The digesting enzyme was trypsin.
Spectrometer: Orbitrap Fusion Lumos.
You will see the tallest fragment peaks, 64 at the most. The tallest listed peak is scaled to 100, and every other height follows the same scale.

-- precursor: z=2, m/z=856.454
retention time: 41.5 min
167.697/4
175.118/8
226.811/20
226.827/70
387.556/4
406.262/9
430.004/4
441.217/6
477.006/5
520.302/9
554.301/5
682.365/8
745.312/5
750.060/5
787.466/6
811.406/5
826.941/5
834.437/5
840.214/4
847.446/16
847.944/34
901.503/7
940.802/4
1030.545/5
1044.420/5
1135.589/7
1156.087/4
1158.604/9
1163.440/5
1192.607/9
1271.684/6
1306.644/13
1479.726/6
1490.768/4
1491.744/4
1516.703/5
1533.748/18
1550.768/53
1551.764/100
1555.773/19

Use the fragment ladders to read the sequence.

From precursor m/z 856.454 and charge 2+, the neutral mass comes to 1710.893 Da.

y-ion series, C-terminus onward, starting at 19.018 (water plus a proton):
y1 175.118: +156.100 = R
y3 441.217: +266.099 = a gap that fits E + H (order open)
y4 554.301: +113.084 = L/I
y5 682.365: +128.064 = Q
y6 811.406: +129.041 = E
y? 1135.589: +324.183 = an unread stretch
y? 1192.607: +57.018 = G
y? 1306.644: +114.037 = N
Delta (MH+ - last y): 405.26 = T with the terminal +304.21

b ions, from the N-terminus, starting at a proton (1.007):
b1 406.262: +405.255 = T with the terminal +304.21
b2 520.302: +114.040 = N
b? 787.466: +267.164 = an unread stretch
b? 901.503: +114.037 = N
b? 1030.545: +129.042 = E
b? 1158.604: +128.059 = Q
b? 1271.684: +113.080 = L/I
Step from the final b ion to the whole peptide (MH+ - H2O): 422.21 = an unread stretch

Between the cleavages of b 787.466 and y 1135.589, by the precursor mass: 210.15 = a gap that fits L/I + P (order open)

Together the steps give [+304.2071]-TNG[210.15]NEQL[266.099]R, with each open stretch written as its mass. L stands for leucine or isoleucine, which have the same mass.

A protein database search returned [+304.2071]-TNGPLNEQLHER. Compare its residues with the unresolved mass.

The gap of 210.15 is PL, calculated 210.137.
The gap of 266.099 is HE, calculated 266.102.
The whole peptide comes to 1710.897 Da, against 1710.893 measured.

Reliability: 99%
Identified fragments:
175.118: y1
406.262: b1
441.217: y3
520.302: b2
554.301: y4
682.365: y5
787.466: b5
811.406: y6
847.446: p-H2O^2+
847.944: p-NH3^2+
901.503: b6
1030.545: b7
1135.589: y9
1158.604: b8
1192.607: y10
1271.684: b9
1306.644: y11